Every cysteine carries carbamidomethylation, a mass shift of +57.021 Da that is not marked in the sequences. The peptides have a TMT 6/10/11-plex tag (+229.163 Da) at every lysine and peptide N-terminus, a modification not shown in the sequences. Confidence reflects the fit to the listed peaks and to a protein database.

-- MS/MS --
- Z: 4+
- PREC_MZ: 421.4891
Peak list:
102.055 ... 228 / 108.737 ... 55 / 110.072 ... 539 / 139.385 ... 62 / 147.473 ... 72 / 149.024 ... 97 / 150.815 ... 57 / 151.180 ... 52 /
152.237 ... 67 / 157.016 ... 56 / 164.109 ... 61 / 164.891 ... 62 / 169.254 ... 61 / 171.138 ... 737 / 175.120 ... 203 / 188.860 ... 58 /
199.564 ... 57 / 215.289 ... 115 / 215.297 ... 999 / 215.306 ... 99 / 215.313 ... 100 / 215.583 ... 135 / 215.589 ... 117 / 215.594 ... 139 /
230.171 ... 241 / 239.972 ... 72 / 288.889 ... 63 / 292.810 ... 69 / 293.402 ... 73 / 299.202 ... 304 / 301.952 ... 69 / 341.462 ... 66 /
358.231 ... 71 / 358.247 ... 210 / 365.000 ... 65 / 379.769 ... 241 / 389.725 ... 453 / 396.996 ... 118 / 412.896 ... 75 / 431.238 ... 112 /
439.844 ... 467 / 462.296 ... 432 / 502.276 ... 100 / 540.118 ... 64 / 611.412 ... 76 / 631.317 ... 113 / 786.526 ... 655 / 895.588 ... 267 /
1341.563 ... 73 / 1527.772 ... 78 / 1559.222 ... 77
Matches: {"QKAHEEANAAR": "confident"}
Modified residues: only the fixed ones | Theoretical neutral mass: 1681.9266 Da | Matched intensity: 33% | Bond coverage: 8 of 10 | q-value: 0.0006 | Taxon: Homo sapiens | Neutral mass: 1681.927 Da | Residues the ladder does not order: N8-A10
Annotation: 175.120: y1+ +R; 431.238: y4+ +NAA; 502.276: y5+ +A; 631.317: y6+ +E; 358.231: b1+ +Q; 358.247: b2++ +K; 786.526: b3+ +A; 462.296: b4++ +H; 102.055: Imm-E; 110.072: Imm-H; 230.171: tag ion

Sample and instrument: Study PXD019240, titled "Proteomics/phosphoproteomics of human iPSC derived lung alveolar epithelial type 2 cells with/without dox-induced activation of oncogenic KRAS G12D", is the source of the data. The sample is from Homo sapiens. The sample: strain: iPSC line with NKX2-1 GFP and SFTPC tdTomato reporters; material: iPSC-derived alveolar epithelial type 2 cells; genotype: doxycycline-inducible KRAS G12D in AAVS1; extract: whole proteome; tmt mix: doxycycline vs vehicle. The proteins underwent trypsin digestion. The instrument used was Q Exactive HF-X. Processing: isotope clusters collapsed and converted to charge 1; other peaks left as measured.